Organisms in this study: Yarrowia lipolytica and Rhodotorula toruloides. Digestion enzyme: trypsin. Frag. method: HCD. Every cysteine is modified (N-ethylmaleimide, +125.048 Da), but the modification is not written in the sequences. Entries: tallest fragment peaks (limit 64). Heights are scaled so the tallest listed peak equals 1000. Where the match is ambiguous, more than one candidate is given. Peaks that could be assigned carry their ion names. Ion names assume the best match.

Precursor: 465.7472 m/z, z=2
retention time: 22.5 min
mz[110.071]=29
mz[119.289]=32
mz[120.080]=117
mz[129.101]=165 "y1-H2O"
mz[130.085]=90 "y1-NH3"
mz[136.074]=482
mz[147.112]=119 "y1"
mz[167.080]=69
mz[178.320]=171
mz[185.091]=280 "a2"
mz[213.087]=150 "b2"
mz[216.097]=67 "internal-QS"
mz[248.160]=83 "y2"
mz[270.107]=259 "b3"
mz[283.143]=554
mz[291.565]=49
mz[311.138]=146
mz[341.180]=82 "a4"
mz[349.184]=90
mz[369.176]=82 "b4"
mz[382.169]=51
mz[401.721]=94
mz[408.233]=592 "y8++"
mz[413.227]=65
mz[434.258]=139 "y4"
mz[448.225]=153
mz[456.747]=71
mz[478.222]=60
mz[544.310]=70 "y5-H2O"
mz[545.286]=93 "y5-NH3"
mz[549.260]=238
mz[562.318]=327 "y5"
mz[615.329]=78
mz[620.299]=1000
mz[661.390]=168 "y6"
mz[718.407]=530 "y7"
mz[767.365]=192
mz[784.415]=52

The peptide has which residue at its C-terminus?
It is lysine (K).

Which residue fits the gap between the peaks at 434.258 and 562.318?
Delta = 128.060; match: glutamine (Q) (residue mass 128.059).

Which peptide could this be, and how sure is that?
{"DPGVQSVTK": "secure, 99%"}

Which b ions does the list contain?
b2, b3 and b4.

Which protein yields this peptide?
Transaldolase (FGENESH: predicted gene_12.96, A0A0K3CNM1, Rhodotorula toruloides), residues 1222 to 1230; the same sequence is also encoded elsewhere (other genes: 2).